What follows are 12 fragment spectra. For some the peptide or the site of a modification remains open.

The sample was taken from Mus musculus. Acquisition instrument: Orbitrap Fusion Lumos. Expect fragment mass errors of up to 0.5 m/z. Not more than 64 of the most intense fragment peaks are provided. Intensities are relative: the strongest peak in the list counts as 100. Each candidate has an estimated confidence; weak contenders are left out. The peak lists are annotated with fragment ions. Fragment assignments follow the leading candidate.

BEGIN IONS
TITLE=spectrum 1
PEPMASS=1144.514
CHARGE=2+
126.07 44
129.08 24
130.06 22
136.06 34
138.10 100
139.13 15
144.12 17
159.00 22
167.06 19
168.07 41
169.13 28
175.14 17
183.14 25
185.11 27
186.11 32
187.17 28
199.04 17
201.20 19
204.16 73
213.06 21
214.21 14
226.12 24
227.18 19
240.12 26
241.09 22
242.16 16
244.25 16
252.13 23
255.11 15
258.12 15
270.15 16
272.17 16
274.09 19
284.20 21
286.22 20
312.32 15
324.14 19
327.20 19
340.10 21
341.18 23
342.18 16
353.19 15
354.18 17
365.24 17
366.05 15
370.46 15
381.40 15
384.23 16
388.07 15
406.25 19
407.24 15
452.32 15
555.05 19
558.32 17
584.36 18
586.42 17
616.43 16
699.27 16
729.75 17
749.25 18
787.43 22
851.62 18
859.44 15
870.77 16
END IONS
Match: none found

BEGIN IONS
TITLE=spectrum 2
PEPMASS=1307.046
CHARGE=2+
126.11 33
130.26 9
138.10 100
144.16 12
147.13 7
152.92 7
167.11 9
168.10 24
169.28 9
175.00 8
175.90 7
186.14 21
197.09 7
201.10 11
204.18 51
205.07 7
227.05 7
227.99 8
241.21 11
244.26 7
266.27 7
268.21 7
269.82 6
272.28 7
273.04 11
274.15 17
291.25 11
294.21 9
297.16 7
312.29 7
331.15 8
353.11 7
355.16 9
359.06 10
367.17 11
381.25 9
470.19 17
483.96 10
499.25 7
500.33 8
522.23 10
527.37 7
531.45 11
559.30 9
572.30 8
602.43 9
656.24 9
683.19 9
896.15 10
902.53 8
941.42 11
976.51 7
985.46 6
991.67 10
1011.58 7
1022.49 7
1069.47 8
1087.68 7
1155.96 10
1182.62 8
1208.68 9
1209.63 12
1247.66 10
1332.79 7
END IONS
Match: none found

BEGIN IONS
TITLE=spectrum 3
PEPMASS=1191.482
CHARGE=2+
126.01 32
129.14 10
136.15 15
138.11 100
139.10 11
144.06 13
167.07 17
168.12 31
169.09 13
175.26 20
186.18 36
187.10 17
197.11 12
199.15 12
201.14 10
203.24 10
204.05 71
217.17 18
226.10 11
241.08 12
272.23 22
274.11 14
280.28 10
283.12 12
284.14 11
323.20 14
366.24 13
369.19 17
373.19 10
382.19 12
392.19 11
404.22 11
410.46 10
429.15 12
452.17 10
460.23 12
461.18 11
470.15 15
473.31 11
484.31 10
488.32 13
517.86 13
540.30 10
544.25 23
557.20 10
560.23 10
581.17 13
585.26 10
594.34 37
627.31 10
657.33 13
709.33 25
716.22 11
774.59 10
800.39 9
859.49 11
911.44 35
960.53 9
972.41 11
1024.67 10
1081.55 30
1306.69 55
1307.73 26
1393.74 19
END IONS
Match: unassigned

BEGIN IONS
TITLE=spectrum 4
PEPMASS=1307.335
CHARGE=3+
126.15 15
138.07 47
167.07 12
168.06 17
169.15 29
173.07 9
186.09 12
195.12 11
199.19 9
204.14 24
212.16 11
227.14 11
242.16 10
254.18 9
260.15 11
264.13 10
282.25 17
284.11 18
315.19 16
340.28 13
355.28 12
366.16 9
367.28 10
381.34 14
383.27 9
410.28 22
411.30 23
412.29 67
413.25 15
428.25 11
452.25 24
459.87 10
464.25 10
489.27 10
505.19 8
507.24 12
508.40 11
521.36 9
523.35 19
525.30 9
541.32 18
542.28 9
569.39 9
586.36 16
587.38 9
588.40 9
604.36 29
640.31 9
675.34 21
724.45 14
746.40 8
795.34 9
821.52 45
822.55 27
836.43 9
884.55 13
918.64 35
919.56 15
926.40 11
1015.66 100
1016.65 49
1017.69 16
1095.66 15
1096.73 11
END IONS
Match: unidentified

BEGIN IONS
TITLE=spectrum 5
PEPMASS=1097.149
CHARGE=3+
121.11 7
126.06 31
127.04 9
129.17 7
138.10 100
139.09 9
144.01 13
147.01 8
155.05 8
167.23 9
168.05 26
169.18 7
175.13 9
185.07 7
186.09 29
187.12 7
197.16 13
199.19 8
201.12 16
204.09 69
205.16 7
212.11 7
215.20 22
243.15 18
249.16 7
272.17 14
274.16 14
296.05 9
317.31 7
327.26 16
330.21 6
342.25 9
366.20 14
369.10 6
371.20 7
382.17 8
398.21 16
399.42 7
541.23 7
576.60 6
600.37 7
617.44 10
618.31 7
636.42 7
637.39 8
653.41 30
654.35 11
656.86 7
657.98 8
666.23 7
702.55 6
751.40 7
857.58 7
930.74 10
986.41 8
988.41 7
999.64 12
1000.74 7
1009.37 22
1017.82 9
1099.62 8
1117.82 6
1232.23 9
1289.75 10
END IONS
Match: no reliable match

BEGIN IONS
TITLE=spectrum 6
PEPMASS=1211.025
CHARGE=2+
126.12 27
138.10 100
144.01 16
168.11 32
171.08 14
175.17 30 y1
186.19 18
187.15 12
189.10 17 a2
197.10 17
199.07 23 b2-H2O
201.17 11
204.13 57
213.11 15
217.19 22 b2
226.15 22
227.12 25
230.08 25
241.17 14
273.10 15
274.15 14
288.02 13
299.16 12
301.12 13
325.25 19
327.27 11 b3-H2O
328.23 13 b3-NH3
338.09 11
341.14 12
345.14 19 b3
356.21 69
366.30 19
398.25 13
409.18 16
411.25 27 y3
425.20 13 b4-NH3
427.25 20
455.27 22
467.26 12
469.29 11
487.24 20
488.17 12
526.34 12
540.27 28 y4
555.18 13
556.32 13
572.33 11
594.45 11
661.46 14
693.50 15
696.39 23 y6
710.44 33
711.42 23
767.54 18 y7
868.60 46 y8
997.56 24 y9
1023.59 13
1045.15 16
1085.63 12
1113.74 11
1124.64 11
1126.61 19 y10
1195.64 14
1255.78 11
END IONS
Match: SEQPEEVLSS[Phospho]EEETAGVEHVR - about even; else SEQPEEVLS[Phospho]SEEETAGVEHVR - less likely; else S[Phospho]EQPEEVLSSEEETAGVEHVR - less likely

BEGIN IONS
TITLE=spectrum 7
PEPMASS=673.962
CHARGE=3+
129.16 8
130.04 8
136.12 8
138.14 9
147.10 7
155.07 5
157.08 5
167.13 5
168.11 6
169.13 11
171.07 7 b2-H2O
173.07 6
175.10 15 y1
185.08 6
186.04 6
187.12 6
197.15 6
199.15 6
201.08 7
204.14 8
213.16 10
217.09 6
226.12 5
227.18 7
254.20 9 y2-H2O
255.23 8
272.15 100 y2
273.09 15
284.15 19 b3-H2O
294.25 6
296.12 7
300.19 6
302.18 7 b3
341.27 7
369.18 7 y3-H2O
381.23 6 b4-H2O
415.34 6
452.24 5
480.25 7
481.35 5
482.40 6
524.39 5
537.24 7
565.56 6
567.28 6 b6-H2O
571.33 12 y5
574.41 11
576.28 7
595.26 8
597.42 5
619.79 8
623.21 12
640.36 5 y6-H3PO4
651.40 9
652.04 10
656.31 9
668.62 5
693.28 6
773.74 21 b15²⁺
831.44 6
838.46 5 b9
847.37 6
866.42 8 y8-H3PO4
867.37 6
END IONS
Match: TSLPDAPVGMSPES[Phospho]PSDPR - highly likely; else TSLPDAPVGMSPESPS[Phospho]DPR - less likely

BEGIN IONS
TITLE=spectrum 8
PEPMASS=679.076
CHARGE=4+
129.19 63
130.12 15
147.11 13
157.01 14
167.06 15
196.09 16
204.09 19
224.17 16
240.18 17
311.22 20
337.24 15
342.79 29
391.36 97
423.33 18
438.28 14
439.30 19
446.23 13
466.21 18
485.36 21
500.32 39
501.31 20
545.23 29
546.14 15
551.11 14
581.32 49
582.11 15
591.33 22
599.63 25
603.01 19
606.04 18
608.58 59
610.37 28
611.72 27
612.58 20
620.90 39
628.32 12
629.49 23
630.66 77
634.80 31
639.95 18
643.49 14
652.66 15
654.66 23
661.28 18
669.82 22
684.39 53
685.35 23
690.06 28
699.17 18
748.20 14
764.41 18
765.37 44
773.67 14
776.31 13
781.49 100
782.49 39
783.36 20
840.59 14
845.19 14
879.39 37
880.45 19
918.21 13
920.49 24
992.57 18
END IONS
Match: unassigned

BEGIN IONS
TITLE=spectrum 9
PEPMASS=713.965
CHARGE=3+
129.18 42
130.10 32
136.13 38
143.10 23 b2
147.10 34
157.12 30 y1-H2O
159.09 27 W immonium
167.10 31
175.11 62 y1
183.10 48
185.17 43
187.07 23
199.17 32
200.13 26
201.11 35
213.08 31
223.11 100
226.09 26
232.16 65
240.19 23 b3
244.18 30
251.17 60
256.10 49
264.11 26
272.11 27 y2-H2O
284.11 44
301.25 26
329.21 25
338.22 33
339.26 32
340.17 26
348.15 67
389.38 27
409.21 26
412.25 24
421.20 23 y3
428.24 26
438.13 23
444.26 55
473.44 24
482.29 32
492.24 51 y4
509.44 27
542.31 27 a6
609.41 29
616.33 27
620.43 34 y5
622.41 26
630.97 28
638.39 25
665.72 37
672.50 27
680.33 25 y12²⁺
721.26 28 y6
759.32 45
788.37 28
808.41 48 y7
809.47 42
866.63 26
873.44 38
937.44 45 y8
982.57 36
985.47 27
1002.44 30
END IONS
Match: AAPWGSNPS[Phospho]PSAESTQAMDR - more likely than not; else AAPWGSNPSPS[Phospho]AESTQAMDR - less likely

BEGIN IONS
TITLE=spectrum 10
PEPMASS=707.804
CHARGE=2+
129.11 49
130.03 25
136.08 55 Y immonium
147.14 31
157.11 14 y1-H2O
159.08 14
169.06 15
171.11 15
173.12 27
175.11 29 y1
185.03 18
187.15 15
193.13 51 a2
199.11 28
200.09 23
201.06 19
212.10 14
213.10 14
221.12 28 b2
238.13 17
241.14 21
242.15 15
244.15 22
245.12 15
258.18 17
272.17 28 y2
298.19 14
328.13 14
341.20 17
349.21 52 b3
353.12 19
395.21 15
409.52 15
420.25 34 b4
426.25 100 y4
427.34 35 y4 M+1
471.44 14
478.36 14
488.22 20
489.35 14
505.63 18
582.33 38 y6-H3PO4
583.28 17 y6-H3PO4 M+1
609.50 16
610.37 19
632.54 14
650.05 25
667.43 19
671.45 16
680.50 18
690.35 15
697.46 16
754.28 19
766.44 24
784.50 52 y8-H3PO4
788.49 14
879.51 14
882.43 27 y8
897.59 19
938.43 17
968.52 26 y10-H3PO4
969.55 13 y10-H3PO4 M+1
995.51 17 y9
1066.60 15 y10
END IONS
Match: GYQALSDSS[Phospho]PGPR - highly likely; else GYQALSDS[Phospho]SPGPR - less likely

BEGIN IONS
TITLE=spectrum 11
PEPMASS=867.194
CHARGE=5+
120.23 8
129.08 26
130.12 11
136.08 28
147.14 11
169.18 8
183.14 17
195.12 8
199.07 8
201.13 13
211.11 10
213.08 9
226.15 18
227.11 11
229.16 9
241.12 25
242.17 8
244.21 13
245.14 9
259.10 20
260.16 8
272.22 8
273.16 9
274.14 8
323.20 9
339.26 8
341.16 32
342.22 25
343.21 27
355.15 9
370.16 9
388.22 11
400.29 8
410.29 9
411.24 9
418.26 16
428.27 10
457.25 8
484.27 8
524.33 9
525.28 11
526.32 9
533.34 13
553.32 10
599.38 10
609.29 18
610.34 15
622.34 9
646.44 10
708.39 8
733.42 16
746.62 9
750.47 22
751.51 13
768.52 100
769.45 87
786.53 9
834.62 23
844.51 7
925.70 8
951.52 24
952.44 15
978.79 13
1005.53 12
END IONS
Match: no peptide assigned

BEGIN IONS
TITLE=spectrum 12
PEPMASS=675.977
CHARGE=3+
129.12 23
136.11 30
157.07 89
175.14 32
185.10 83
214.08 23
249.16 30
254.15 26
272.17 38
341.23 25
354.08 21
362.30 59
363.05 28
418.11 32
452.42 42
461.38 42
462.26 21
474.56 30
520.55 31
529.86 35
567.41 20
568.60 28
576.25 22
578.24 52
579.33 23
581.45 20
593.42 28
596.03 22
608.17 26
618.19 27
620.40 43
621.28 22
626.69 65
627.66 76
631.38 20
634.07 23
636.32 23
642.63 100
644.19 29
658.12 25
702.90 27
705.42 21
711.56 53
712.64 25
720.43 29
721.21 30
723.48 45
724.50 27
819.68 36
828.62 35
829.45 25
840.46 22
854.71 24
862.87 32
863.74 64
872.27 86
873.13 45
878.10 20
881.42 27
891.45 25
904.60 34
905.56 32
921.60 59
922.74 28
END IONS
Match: unassigned